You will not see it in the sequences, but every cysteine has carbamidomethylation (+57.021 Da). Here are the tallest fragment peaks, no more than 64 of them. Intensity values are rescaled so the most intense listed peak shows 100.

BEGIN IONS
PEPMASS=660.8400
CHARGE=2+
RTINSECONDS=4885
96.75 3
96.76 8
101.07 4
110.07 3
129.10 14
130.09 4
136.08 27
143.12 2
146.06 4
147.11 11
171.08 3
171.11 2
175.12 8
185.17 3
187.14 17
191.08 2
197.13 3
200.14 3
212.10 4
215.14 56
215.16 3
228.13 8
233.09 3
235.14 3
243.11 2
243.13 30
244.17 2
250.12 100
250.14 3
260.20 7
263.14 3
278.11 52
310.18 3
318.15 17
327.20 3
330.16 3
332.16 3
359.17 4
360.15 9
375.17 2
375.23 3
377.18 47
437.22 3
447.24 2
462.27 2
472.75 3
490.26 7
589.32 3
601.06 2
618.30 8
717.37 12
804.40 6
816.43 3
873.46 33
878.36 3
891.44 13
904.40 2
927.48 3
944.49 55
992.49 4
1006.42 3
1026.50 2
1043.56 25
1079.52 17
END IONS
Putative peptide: NYVAGVVNGHYK (prob. 99%)
Modifications: none | Precursor error: +2.4 ppm | Intensity explained: 62% | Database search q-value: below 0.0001 | From protein: Lipoxygenase domain-containing protein (TRIADDRAFT_63720, B3RR87) | Location: 481-492
Matched peaks: 110.07 (Imm-H) | 129.10 (y1-18) | 130.09 (y1-17) | 136.08 (Imm-Y) | 143.12 (internal-VA-28) | 147.11 (y1) | 171.11 (internal-VA) | 228.13 (internal-VAG) | 235.14 (internal-YV-28) | 250.12 (a2) | 263.14 (internal-YV) | 278.11 (b2) | 310.18 (y2) | 327.20 (internal-VAGV) | 359.17 (b3-18) | 360.15 (b3-17) | 377.18 (b3) | 447.24 (y3) | 472.75 (y9^2) | 618.30 (y5) | 717.37 (y6) | 816.43 (y7) | 873.46 (y8) | 944.49 (y9) | 1043.56 (y10)
Probably mixed in: LESTSSQVDDLK [z=2] - 243.13 (b2) | 260.20 (y2) | 330.16 (b3) | 589.32 (y5) | 804.40 (y7) | 891.44 (y8) | 992.49 (y9) | 1079.52 (y10)

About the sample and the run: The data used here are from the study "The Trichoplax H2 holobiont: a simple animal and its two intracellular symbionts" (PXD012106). The specimen is from Trichoplax sp. H2. Experimental condition: material: whole animals. The protease here was trypsin. The mass spectrometer used was Q Exactive, with HCD as the fragmentation method.